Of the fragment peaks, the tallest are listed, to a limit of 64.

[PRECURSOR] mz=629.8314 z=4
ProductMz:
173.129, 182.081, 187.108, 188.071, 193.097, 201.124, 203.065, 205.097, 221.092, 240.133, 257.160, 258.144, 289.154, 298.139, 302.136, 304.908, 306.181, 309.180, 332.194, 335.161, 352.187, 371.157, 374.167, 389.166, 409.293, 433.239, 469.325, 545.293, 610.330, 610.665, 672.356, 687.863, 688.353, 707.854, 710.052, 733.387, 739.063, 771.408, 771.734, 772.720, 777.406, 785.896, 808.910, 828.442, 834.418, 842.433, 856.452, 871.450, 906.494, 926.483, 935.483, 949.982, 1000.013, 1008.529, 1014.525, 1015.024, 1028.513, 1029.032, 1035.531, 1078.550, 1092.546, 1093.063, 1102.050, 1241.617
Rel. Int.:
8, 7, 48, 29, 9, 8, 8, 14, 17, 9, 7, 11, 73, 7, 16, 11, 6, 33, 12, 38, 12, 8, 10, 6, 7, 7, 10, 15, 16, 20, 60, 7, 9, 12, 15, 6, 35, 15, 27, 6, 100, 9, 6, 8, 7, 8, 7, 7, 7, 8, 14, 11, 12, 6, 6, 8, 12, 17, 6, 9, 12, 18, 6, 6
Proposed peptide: SVDSLWGRLQGLDRVGTGWTGQK - 99%
Modifications: none | Chemical formula: C110H174N34O34 | Intensity explained: 42% | Bonds covered: 11 of 22 | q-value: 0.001 | Order not fixed by the main ion series: S1-V2, G7-L9, G11-D13, R14-V15, G16-W19, G21-K23
Peak labels: 187.108 [b2+] | 257.160 [y2-H2O+] | 258.144 [y2-NH3+] | 302.136 [b3+] | 332.194 [y3+] | 371.157 [b4-H2O+] | 389.166 [b4+] | 433.239 [y4+] | 545.293 [y10++] | 610.330 [y17+++] | 610.665 [y17+++ isotope] | 672.356 [y18+++] | 687.863 [y13++] | 710.052 [y19+++] | 739.063 [y20+++] | 777.406 [y21+++] | 834.418 [y8+] | 1014.525 [b9+] | 1093.063 [b20++]

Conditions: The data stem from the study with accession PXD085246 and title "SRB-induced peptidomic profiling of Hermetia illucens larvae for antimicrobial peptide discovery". Taxon: Hermetia illucens. Sample conditions: material: whole larvae; time: fifth-instar larvae, 24 h after challenge; treatment: untreated control; extract: 8 M urea lysate, ultrafiltration filtrate (peptides). Data were acquired on peptides that had not been treated with a protease. MS2 spectra: HCD, acquired on Q Exactive HF-X.